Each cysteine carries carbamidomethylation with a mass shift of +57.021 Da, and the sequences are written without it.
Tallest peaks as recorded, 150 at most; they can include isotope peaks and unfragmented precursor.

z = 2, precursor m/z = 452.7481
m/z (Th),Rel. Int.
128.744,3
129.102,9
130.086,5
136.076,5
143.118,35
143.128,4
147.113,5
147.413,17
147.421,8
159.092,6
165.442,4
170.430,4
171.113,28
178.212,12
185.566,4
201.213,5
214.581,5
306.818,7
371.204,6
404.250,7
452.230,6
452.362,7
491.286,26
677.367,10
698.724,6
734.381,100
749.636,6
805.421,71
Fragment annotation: 147.11 y1; 404.25 y4; 491.29 y5; 677.37 y6; 734.38 y7; 805.42 y8; 171.11 b2; 129.10 y1-H2O; 130.09 y1-NH3; 143.12 a2; 159.09 imm. W
Candidate: VAGWSSGIK (confidence 99%)
Elemental formula: C41H65N11O12
Calculated mass: 903.4814 Da
Precursor mass error: +0.3 ppm
Bond coverage: 6 of 8
Measured neutral mass: 903.482 Da

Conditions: Organisms in this study: Spodoptera frugiperda and Trichoplusia ni. Conditions of this sample: strain: High Five; material: cells; extract: tryptic peptides, high pH reversed-phase prefractionated; method: MaxQuant Andromeda peak list, HCD FTMS. Proteins were cut into peptides with trypsin. These are deconvoluted peaks, so an ion of higher charge, the precursor included, can appear at its 1+ m/z.